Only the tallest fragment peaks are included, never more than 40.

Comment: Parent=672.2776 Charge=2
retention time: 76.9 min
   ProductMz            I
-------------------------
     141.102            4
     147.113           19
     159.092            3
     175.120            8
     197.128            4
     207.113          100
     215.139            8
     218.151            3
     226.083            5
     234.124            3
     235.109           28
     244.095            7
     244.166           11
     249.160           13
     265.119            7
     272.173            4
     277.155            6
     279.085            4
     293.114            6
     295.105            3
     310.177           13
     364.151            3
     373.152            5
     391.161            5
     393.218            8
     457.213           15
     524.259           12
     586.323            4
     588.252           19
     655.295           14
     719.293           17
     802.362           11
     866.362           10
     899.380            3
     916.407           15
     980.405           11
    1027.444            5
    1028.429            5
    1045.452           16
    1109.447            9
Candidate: AYENFMMM[+15.9949]YK (confidence 0.95)
Calculated mass: 1342.5396 Da; Matched intensity: 76%; Order not fixed by the main ion series: A1-Y2
Fragment assignments: 147.113 = y1+, 310.177 = y2+, 457.213 = y3+, 588.252 = y4+, 719.293 = y5+, 866.362 = y6+, 980.405 = y7+, 1109.447 = y8+, 235.109 = b2+, 364.151 = b3+, 655.295 = y5-CH4SO+, 802.362 = y6-CH4SO+, 916.407 = y7-CH4SO+, 1045.452 = y8-CH4SO+, 207.113 = a2+, 226.083 = int EN-H2O, 244.095 = int EN, 265.119 = int YE-CO, 279.085 = int MM[+15.9949], 293.114 = int YE, 373.152 = int ENF-H2O, 391.161 = int ENF

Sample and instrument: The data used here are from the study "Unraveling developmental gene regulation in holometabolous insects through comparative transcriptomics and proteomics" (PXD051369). This one is from Bombyx mori. Sample details: material: whole animal; time: pupa, day 3 post-pupation; stage: pupa. Cleaved with trypsin. Tandem mass spectra were obtained on Orbitrap Exploris 480 by means of HCD fragmentation.